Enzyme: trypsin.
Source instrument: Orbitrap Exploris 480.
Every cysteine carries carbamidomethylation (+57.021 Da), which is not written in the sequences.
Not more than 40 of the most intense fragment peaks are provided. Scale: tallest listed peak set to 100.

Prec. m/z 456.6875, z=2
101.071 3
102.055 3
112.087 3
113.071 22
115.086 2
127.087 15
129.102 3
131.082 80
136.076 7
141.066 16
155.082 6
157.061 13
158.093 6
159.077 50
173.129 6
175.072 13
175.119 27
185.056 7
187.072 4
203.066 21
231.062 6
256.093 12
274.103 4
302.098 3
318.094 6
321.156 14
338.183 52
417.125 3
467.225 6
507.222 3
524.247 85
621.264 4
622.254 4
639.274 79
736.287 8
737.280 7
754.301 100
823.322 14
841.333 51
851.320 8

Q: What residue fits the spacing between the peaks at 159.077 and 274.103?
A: The gap is 115.026, which matches aspartate (D), residue mass 115.027.

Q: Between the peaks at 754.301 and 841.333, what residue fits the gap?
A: The spacing of 87.032 matches serine (S), whose residue mass is 87.032.

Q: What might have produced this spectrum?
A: ASDDGEYR (0.99)

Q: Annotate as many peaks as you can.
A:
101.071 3 unknown
102.055 3 E immonium
112.087 3 R-NH3 immonium
113.071 22 unknown
115.086 2 unknown
127.087 15 unknown
129.102 3 unknown
131.082 80 a2
136.076 7 Y immonium
141.066 16 b2-H2O
155.082 6 unknown
157.061 13 unknown
158.093 6 y1-NH3
159.077 50 b2
173.129 6 unknown
175.072 13 SD-CO internal
175.119 27 y1
185.056 7 SD-H2O internal
187.072 4 GE internal
203.066 21 SD internal
231.062 6 DD internal
256.093 12 b3-H2O
274.103 4 b3
302.098 3 DGE internal
318.094 6 SDD internal
321.156 14 y2-NH3
338.183 52 y2
417.125 3 DDGE internal
467.225 6 y3
507.222 3 y4-NH3
524.247 85 y4
621.264 4 y5-H2O
622.254 4 y5-NH3
639.274 79 y5
736.287 8 y6-H2O
737.280 7 y6-NH3
754.301 100 y6
823.322 14 y7-H2O
841.333 51 y7
851.320 8 unknown